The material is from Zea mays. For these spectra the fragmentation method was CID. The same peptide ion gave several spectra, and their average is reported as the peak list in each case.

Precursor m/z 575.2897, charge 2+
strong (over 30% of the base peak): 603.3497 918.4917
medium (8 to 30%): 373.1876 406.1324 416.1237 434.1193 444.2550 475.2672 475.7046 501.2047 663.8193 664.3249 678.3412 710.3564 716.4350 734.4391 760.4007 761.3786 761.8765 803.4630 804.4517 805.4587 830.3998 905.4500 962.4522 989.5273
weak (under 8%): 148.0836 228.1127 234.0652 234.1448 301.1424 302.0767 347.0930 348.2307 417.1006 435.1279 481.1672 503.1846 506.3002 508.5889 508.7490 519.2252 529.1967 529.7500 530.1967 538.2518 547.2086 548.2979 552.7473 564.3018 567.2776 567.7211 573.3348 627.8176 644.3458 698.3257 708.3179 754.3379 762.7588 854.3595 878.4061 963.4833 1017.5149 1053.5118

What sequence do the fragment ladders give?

Converting the precursor at m/z 575.2897 (2+) to neutral mass gives 1148.565 Da.

y series, C-terminal end first, starting from the mass of water plus a proton (19.018):
y? 506.3002: +487.2824 = a gap, not read here
y? 603.3497: +97.0495 = P
y? 716.4350: +113.0853 = L/I
y? 803.4630: +87.0280 = S
y? 918.4917: +115.0287 = D
y? 989.5273: +71.0356 = A
Beyond the last y ion, up to the whole peptide (MH+): 160.04 = possibly C + G (order not shown)

Start at 1.007 (a proton) and follow the b series from the N-terminus:
b? 347.0930: +346.0857 = a gap, not read here
b? 434.1193: +87.0263 = S
b? 547.2086: +113.0893 = L/I

That gives <gap 160.04>ADSLP<gap 487.2824>; these steps do not settle the rest. Read L as L or I.

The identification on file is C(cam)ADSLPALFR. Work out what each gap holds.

160.04 Da is C(cam), whose residues add up to 160.031.
487.2824 Da is ALFR, whose residues add up to 487.291.
Peptide mass: 1148.565 Da (calculated).

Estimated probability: 99%
Fragment matches:
b3 347.09
a4 406.13
b4-H2O 416.12
b4 434.12
b4 13C 435.13
y4 506.30
b5-H2O 529.20
b5 547.21
y5 603.35
y6 716.44
y7 803.46
y8 918.49
y9 989.53